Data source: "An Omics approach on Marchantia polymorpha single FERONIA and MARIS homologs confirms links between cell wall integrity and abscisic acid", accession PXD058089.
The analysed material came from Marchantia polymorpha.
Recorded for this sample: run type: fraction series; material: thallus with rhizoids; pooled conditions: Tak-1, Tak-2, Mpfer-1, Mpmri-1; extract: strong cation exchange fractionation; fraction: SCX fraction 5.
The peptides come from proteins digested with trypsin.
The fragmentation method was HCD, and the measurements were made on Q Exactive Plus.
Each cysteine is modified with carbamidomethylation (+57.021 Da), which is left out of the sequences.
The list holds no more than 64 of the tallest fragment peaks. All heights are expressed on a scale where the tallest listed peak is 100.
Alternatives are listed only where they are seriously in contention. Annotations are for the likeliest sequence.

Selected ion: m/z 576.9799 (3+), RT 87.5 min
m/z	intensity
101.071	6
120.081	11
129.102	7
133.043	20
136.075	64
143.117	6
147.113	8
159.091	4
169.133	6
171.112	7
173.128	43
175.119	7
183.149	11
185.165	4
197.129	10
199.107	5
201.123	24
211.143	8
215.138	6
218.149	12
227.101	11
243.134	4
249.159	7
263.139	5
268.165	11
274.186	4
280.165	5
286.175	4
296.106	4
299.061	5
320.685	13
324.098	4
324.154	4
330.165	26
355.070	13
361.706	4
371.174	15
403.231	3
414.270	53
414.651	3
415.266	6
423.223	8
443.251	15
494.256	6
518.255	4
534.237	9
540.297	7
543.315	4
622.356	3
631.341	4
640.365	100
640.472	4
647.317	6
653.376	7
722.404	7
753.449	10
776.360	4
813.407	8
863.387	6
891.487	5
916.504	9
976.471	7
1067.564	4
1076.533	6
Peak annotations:
147.113 y1
218.149 y2
414.270 y4
543.315 y5
640.365 y6
320.685 y6 2+
753.449 y7
916.504 y8
1076.533 y9
201.123 b2
330.165 b3
443.251 b4
540.297 b5
653.376 b6
813.407 b7
976.471 b8
129.102 y1-H2O
622.356 y6-H2O
173.128 a2
143.117 internal VA-CO
169.133 internal PV-CO
171.112 internal VA
183.149 internal IP-CO
197.129 internal PV
199.107 internal PE-CO
211.143 internal IP
215.138 internal EI-CO
227.101 internal PE
243.134 internal EI
268.165 internal PVA
296.106 internal CY-CO
324.098 internal CY
324.154 internal PEP
371.174 internal PLC
423.223 internal PEPV
494.256 internal PEPVA
534.237 internal PLCY
647.317 internal PLCYI
133.043 imm C(cam)
136.075 imm Y
Sequences that fit:
* TVEIPLCYIPEPVAK | 99%
PTMs: only the fixed ones
Calculated mass: 1727.9168 Da
Intensity explained: 82%
Bond coverage: 12 of 14
Protein match: Uncharacterized protein (AXG93_4324s1310, A0A176VZX2)
Location: 204-218
Protein's organism: Marchantia polymorpha
Measured neutral mass: 1727.918 Da
Residues whose order the peaks leave open: T1-V2, P12-V13